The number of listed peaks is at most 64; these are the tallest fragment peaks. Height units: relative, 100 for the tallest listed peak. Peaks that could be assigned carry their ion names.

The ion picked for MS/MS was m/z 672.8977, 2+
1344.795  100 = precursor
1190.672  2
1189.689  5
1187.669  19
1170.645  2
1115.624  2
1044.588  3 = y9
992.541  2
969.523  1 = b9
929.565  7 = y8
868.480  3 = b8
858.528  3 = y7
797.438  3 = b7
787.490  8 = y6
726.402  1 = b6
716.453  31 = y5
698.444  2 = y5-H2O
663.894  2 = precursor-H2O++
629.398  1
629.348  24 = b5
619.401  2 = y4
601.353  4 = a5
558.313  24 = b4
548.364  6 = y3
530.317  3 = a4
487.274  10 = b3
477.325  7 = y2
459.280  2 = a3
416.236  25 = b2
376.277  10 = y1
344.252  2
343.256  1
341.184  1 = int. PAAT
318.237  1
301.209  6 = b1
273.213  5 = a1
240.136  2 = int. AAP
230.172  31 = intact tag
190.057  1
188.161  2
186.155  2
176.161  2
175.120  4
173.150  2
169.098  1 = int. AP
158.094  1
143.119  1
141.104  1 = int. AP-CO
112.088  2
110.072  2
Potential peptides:
- [TMT6plex]-ADAAAPAATK[TMT6plex], 99%
Calculated mass: 1343.7815 Da
Error: -0.5 ppm
Peptide ends: one end was not made by the enzyme
Order not shown by the fragments: none

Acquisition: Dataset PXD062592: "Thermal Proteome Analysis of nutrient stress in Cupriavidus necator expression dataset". The specimen is from Cupriavidus necator H16. The sample: strain: H16; material: cells. The proteins were cleaved with trypsin. Instrument = Q Exactive. Fragment peaks have been charge-reduced to 1+ wherever their charge could be determined.